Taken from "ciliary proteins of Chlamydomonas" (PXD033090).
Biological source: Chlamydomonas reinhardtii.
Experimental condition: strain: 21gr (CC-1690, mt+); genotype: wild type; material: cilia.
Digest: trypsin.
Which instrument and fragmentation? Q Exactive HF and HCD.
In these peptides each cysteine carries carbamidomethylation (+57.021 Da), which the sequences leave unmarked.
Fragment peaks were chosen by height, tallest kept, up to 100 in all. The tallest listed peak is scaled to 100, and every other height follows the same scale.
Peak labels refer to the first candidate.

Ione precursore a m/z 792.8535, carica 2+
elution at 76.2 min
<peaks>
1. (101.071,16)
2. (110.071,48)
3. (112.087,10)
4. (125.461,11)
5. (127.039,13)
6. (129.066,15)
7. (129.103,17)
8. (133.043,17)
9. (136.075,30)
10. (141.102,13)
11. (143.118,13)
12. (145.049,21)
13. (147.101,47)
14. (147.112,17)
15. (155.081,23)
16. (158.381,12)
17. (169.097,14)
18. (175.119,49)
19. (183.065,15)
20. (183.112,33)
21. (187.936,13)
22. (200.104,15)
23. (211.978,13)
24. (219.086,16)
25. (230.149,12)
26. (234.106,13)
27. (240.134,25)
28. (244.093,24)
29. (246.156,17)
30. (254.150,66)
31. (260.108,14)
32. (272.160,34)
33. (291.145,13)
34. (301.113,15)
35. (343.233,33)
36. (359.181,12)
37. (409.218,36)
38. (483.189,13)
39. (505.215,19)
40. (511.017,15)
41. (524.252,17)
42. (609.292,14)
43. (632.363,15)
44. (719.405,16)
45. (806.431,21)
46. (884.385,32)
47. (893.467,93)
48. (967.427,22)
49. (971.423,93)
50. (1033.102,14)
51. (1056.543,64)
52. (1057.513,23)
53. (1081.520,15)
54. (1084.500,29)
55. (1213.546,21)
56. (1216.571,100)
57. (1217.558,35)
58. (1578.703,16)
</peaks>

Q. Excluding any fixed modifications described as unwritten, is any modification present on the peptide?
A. No, nothing to report.

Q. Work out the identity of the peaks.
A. 175.12 y1 +R | 246.16 y2 +A | 409.22 y3 +Y | 524.25 y4 +D | 884.39 y7 +SCL | 971.42 y8 +S | 1084.50 y9 +L | 1213.55 y10 +E | 129.07 b2 +AG | 200.10 b3 +A | 483.19 b6-H2O | 101.07 a2 | 244.09 int(AGD) | 301.11 int(GAGD) | 112.09 Imm-R-NH3 | 133.04 Imm-C(cam) | 136.08 Imm-Y

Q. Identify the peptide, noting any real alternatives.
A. AGAGDELSSCLDYAR, 99%

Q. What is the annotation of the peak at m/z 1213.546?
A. The ion y10 gives the peak at m/z 1213.546; it corresponds to the last 10 residues (ELSSCLDYAR), charge 1+.

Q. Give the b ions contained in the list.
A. b2 and b3.

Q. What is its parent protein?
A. Dynein heavy chain (CHLRE_01g021950v5, A0A2K3E6A9), residues 6059 to 6073.

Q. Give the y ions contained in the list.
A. y1, y2, y3, y4, y7, y8, y9 and y10.